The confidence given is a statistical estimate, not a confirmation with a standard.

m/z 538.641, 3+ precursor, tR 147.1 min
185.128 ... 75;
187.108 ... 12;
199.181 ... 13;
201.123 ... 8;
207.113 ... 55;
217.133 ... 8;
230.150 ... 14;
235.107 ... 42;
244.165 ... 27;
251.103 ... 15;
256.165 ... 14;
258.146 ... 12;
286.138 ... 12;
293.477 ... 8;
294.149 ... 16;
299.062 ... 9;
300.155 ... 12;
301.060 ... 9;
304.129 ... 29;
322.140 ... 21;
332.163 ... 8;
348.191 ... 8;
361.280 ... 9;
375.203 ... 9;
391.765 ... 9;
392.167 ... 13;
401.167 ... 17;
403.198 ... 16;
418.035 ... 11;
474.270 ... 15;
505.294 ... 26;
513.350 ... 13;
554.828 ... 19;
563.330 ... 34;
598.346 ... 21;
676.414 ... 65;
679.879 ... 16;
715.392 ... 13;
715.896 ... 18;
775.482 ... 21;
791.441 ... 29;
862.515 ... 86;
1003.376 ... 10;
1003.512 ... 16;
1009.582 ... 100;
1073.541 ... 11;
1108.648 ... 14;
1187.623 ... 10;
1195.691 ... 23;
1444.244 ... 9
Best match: ALAYSVFSVYRLPK
Confidence in the match: almost certain
PTMs: none | Elemental formula: C78H120N18O19 | Theoretical neutral mass: 1612.8977 Da | Intensity explained: 68% | Bonds covered: 10 of 13 | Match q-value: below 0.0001 | Taxon: Chlorobaculum tepidum
Ions assigned: y_2 (244.17) | y_4 (513.35) | y_5 (676.41) | y_6 (775.48) | y_7 (862.52) | y_8 (1009.58) | y_8++ (505.29) | y_9 (1108.65) | y_9++ (554.83) | y_10 (1195.69) | y_10++ (598.35) | y_11++ (679.88) | y_12++ (715.39) | b_2 (185.13) | b_3 (256.17) | int(SV) (187.11) | int(AY-CO) (207.11) | int(AY) (235.11) | int(YS) (251.10) | int(AYS-H2O) (304.13) | int(AYS) (322.14) | int(LAY) (348.19) | y_12++ isotope (715.90)
Probably mixed in: DGLDIALFGR, 2+, precursor 538.79. Ions: b_3 (286.14) | b_4 (401.17) | y_5 (563.33) | y_7 (791.44)

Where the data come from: In terms of species, the sample is from Chlorobaculum tepidum TLS. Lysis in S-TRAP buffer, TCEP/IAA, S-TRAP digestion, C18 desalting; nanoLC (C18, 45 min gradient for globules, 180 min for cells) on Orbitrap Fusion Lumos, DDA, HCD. Conditions of this sample: material: whole cell lysate; time: 40 hours post incubation. Proteins were digested with trypsin. The technique used to fragment the peptides was HCD.